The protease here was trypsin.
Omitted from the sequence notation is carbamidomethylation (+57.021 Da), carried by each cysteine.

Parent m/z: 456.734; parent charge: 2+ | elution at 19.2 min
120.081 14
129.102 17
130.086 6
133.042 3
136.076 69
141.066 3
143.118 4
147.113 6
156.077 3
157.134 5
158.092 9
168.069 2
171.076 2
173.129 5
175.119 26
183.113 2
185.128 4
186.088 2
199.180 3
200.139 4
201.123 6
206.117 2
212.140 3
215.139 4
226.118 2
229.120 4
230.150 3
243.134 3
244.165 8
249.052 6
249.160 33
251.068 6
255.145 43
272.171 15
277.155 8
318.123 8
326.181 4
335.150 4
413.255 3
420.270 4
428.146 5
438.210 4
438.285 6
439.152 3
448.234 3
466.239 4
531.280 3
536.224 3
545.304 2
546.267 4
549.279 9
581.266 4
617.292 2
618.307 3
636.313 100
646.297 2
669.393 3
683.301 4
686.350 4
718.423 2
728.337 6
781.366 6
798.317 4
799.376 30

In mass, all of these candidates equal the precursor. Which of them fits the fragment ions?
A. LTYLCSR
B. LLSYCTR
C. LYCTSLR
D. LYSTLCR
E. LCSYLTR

D, i.e. LYSTLCR. The b and y ions that match come to 3 for A, 2 for B, 4 for C, 7 for D and 2 for E.

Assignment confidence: very high, 99%
Ions assigned: Imm-C(cam) 133.04, Imm-Y 136.08, y1-NH3+ 158.09, y1+ 175.12, TL internal 215.14, a2+ 249.16, b2+ 277.16, y2-NH3+ 318.12, y2+ 335.15, y3+ 448.23, y4+ 549.28, y5-H2O+ 618.31, y5+ 636.31, y6-H2O+ 781.37, y6+ 799.38